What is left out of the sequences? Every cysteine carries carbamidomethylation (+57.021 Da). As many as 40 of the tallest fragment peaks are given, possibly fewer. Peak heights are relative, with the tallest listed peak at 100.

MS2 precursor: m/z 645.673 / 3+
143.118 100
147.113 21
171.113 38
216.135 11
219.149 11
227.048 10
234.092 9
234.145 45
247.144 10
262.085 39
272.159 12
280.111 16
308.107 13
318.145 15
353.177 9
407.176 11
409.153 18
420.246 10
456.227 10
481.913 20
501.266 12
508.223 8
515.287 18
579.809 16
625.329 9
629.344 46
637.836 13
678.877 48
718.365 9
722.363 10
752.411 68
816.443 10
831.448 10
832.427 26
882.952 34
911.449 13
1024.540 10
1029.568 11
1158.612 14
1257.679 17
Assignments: y1 +K 147.113; y2 +S 234.145; y4 +SV 420.246; y8 816.443; y10 +GR 1029.568; y10++ 515.287; y11 +E 1158.612; y11++ 579.809; y12 +V 1257.679; y12++ 629.344; y13++ +V 678.877; y14++ +F 752.411; y15++ +C 832.427; y16++ +T 882.952; b2 +GI 171.113; b3 +T 272.159; y2-H2O 216.135; a2 143.118; int(FV-CO) 219.149; int(TC-CO) 234.092; int(FV) 247.144; int(TC) 262.085; int(CF-CO) 280.111; int(CF) 308.107; int(CFV) 407.176; int(TCF) 409.153; int(TCFV) 508.223
Match: GITCFVVEGRPEGLSVSK
Match confidence: 99%
Intensity explained: 82%; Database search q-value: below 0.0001; Measured neutral mass: 1933.997 Da

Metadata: The sample derives from Myxococcus xanthus DK 1622. Sample conditions: strain: DK1622 derivative. Proteolysis: trypsin. Instrument: Q Exactive.